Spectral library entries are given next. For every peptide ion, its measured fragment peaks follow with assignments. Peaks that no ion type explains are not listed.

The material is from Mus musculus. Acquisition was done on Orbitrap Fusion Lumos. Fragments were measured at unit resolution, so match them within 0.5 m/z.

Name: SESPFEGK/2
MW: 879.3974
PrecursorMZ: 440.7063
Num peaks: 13
129.07 91 y1-H2O
147.05 38 y1
189.10 100 a2
199.09 22 b2-H2O
204.12 45 y2
217.07 93 b2
289.29 31 y5(2+)
304.23 17 b3
333.14 35 y3
480.22 29 y4
577.34 37 y5
664.34 46 y6
665.33 20 y6 M+1
Estimated confidence: strong, 90%